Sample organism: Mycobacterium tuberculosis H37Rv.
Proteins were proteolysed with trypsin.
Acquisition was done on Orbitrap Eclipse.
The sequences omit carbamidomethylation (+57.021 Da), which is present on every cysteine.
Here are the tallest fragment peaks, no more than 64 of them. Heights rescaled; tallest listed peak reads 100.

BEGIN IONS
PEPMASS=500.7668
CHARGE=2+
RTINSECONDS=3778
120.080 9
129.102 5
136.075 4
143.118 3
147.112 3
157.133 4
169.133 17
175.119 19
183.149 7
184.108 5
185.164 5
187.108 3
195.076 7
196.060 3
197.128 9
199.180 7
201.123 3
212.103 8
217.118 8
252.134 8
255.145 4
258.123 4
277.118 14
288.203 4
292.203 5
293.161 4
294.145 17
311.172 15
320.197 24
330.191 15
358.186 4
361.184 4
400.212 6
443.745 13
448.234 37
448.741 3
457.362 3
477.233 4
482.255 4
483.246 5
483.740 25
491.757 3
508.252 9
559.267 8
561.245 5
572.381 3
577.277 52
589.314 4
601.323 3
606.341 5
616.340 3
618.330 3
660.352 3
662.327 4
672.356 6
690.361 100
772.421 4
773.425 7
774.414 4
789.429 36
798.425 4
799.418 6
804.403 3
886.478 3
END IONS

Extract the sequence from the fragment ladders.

The 2+ precursor ion, m/z 500.7668, has neutral mass 999.519 Da.

y series, read from the C-terminus, starting from water plus a proton (19.018):
y1 175.119: +156.101 = R
y2 288.203: +113.084 = L/I
y3 448.234: +160.031 = C(+57.02)
y4 577.277: +129.043 = E
y5 690.361: +113.084 = L/I
y6 789.429: +99.068 = V
y7 886.478: +97.049 = P
From the last y ion to the whole peptide (MH+): 114.05 = N

b ladder, read from the N-terminal end, beginning with a proton (1.007):
b2 212.103: +211.096 = possibly N + P (order not shown)
b3 311.172: +99.069 = V

So the match is NPVLECLR, and its mass works out to 999.517 Da. The steps do not tell L from I, so the letters chosen there are not shown by the ladders.

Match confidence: very strong
Assigned peaks: internal PV-CO = 169.13, y1 = 175.12, a2 = 184.11, b2-NH3 = 195.08, internal PV = 197.13, b2 = 212.10, y2 = 288.20, b3-H2O = 293.16, b3-NH3 = 294.15, b3 = 311.17, y7^2 = 443.75, y3 = 448.23, p-H2O^2 = 491.76, y4-H2O = 559.27, y4 = 577.28, y5-H2O = 672.36, y5 = 690.36, y6 = 789.43, y7 = 886.48